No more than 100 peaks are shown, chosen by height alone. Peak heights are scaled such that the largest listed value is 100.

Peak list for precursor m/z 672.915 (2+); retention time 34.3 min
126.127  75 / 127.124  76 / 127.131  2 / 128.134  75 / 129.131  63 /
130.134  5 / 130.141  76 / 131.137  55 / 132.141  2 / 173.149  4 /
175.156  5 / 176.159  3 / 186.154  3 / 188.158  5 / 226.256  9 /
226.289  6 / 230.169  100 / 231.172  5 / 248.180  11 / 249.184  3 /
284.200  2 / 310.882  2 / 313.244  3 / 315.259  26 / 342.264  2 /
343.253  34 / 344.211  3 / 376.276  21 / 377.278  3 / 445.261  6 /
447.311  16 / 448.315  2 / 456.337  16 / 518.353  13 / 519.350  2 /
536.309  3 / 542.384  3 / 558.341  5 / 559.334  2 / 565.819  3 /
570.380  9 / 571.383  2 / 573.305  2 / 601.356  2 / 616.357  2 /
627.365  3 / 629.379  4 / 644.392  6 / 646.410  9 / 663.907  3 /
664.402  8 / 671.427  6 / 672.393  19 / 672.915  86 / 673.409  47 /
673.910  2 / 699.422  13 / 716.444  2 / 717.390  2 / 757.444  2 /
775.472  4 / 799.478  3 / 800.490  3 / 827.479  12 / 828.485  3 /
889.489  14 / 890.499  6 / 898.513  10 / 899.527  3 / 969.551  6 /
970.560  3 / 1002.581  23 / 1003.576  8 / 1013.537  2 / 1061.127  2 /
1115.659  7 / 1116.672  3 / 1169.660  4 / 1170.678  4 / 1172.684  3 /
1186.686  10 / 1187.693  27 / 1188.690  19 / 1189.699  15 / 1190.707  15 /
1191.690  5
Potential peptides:
  (tmt)-ILNEQAAK(tmt) (99%)
Modified residues: a TMT 6/10/11-plex tag on the N-terminus and a TMT 6/10/11-plex tag on K8
Share of listed intensity explained: 75%
Cleavages seen: 7 of 7
Source protein: DNA mismatch repair protein Msh3 (MSH3, P20585)
Location: 688-695
Taxon: Homo sapiens
Stretches of unproven order: none
Annotation: 230.169 intact tag | 672.915 precursor++ | 130.141 tag reporter | 127.124 tag reporter | 128.134 tag reporter | 126.127 tag reporter | 129.131 tag reporter | 131.137 tag reporter | 343.253 b1 | 315.259 a1 | 1002.581 y7 | 376.276 y1 | 447.311 y2 | 456.337 b2 | 889.489 y6 | 518.353 y3 | 699.422 b4 | 827.479 b5 | 898.513 b6 | 646.410 y4 | 570.380 b3 | 1003.576 y7 13C | 664.402 precursor-NH3++ | 890.499 y6 13C | 969.551 b7 | 671.427 a4 | 130.134 tag reporter | 231.172 intact tag 13C | 629.379 y4-NH3 | 377.278 y1 13C | 663.907 precursor-H2O++ | 970.560 b7 13C | 828.485 b5 13C | 542.384 a3 | 448.315 y2 13C | 757.444 y5-H2O | 571.383 b3 13C | 127.131 tag reporter | 132.141 tag reporter 13C

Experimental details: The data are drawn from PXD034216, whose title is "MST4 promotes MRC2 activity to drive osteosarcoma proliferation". Source organism: Homo sapiens. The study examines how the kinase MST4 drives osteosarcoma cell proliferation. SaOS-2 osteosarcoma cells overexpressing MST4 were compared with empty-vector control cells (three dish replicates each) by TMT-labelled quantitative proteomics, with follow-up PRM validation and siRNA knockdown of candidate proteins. Recorded for this sample: strain: SaOS-2; material: osteosarcoma cells; tmt mix: MST4 overexpression and empty vector control, three replicates each. Cleavage enzyme: trypsin. Setup: Orbitrap Fusion, HCD.